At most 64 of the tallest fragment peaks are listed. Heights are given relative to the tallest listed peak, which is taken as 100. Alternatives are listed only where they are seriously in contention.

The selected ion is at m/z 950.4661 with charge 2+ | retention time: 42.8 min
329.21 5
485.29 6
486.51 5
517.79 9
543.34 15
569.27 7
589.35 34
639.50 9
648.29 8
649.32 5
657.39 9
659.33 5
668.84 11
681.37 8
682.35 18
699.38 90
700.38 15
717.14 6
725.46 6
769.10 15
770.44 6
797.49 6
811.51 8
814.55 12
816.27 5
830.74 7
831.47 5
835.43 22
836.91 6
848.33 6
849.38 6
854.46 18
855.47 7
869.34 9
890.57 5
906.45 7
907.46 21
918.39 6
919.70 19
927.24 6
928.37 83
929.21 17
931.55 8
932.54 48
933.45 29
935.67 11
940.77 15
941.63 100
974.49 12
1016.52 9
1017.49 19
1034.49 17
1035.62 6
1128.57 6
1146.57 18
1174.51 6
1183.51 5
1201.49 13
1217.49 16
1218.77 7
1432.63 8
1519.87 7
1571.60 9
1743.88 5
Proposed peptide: YSISNTAEYGDLTRGPR (99%)
Mods: none | Theoretical neutral mass: 1898.9123 Da | Error: +2.8 ppm | Bond coverage: 8 of 16 | Source protein: Ketol-acid reductoisomerase (NADP(+)) (ilvC, A0A1E7YUT8) | Residues: 248-264 | Neutral mass: 1898.918 Da | Residues whose order the peaks leave open: S2-I3, N5-E8, Y9-G10, L12-T13, G15-R17
Fragment annotation: {"y3": 329.21, "y4": 485.29, "y9²⁺": 517.79, "y5-NH3": 569.27, "b6-H2O": 648.29, "y12-H2O²⁺": 659.33, "y6-H2O": 681.37, "y6-NH3": 682.35, "y6": 699.38, "y6 iso1": 700.38, "y13²⁺": 725.46, "y14²⁺": 769.10, "y7-NH3": 797.49, "y7": 814.55, "b8-H2O": 848.33, "y8-NH3 or b16-H2O²⁺": 854.46, "y16²⁺": 869.34, "p-H2O²⁺": 941.63, "y9-H2O": 1016.52, "y9-NH3": 1017.49, "y9": 1034.49, "y9 iso1": 1035.62, "y10-NH3": 1146.57, "b11-H2O": 1183.51, "b11": 1201.49, "y11-NH3": 1217.49, "y13-NH3": 1432.63, "y14-NH3": 1519.87, "b14": 1571.60}

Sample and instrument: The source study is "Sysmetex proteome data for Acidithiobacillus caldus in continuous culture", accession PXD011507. Organism of origin: Acidithiobacillus caldus. Digestion protease: trypsin. Instrument: LTQ Orbitrap Elite (fragmentation by CID). Fragments were measured at unit resolution, so match them within 0.5 m/z.